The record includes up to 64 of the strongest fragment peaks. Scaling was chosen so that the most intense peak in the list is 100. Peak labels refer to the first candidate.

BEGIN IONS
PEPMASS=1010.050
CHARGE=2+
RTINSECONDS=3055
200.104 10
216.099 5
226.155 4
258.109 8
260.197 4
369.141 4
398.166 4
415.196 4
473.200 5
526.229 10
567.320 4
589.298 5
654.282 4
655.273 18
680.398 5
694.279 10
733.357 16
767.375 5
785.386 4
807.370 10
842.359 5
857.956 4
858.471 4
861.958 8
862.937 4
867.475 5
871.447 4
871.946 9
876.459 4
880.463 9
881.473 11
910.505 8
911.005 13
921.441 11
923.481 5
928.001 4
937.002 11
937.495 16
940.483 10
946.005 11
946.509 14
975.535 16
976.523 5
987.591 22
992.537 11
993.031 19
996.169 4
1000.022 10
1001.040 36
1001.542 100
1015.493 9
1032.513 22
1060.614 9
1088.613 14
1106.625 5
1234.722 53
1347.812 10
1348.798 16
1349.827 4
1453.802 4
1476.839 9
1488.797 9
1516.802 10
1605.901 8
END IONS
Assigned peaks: 260.197 y2 +LK | 567.320 y5 +SGY | 680.398 y6 +L | 987.591 y9 +PPI | 1476.839 y13 | 910.505 y16++ +SQQ | 200.104 b2 +QA | 415.196 b4 +SQ | 694.279 b6 +QE[+21.9819] | 807.370 b7 +L | 1032.513 b9 +PK | 880.463 b16++ | 937.002 b17++ +L | 858.471 y15-NH3++ | 937.495 y17-NH3++ | 398.166 b4-NH3 | 526.229 b5-NH3 | 1015.493 b9-NH3 | 871.447 b16-H2O++ | 871.946 b16-NH3++ | 928.001 b17-H2O++ | 1001.040 parent-H2O++ | 1001.542 parent-NH3++ | 216.099 int(SQ) | 226.155 int(PK) | 911.005 y16++ iso1
Putative peptide: QASQQELPKPPILSGYLK, carrying a sodium ion in place of a proton (+21.982 Da) at an undetermined site (90%)
Protein: PH domain-containing protein DDB_G0275795 (DDB_G0275795, Q1ZXL0)
Precursor neutral mass: 2018.085 Da

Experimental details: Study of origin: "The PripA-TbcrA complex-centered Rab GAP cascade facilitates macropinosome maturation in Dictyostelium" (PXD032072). Organism: Dictyostelium discoideum. Digestion of the proteins employed trypsin. Peptides were fragmented with HCD and the spectra were recorded on Q Exactive.